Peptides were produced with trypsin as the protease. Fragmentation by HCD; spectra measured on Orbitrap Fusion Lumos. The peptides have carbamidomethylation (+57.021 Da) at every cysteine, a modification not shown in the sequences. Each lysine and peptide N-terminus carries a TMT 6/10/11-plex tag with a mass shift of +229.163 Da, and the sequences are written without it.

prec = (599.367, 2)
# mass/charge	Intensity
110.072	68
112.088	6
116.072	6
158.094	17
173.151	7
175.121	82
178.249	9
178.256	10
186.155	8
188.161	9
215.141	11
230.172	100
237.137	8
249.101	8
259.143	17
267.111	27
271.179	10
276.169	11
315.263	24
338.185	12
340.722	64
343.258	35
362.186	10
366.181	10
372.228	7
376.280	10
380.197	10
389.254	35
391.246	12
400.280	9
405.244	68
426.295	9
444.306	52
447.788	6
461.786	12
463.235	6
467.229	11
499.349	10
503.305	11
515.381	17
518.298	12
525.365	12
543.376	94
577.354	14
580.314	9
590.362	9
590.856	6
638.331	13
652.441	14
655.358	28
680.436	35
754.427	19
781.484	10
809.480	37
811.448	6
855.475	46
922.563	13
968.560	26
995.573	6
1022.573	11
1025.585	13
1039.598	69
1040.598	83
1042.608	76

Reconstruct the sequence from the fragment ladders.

The 2+ precursor at m/z 599.367 corresponds to a neutral mass of 1196.719 Da.

y ladder as read from the C-terminus, with water plus a proton (19.018) as the base:
y1 175.121: +156.103 = R
y2 276.169: +101.048 = T
y3 389.254: +113.085 = L/I
y4 518.298: +129.044 = E
y5 655.358: +137.060 = H
y6 754.427: +99.069 = V
y7 855.475: +101.048 = T
Difference between MH+ and the last y ion: 342.25 = L/I with the terminal +229.16

Start at 1.007 (a proton) and follow the b series from the N-terminus:
b1 343.258: +342.251 = L/I with the terminal +229.16
b2 444.306: +101.048 = T
b3 543.376: +99.070 = V
b4 680.436: +137.060 = H
b5 809.480: +129.044 = E
b6 922.563: +113.083 = L/I
From the final b ion to the whole peptide (MH+ minus water): 257.15 = perhaps R + T (order unknown)

The spectrum is assigned to LTVHELTR, calculated mass 1196.708 Da. The masses do not tell L from I, so that choice is not read from the ladders.

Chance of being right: 0.99
Fragment ions:
175.121: y1
276.169: y2
389.254: y3
518.298: y4
655.358: y5
754.427: y6
855.475: y7
343.258: b1
444.306: b2
543.376: b3
680.436: b4
340.722: b4++
809.480: b5
405.244: b5++
922.563: b6
461.786: b6++
158.094: y1-NH3
259.143: y2-NH3
372.228: y3-NH3
638.331: y5-NH3
426.295: b2-H2O
525.365: b3-H2O
503.305: b7-H2O++
315.263: a1
515.381: a3
652.441: a4
781.484: a5
590.362: p-H2O++
590.856: p-NH3++
215.141: internal LT
237.137: internal VH
249.101: internal HE-H2O
267.111: internal HE
338.185: internal TVH
362.186: internal HEL-H2O
366.181: internal VHE
380.197: internal HEL
467.229: internal TVHE
110.072: Imm-H
112.088: Imm-R-NH3
230.172: tag ion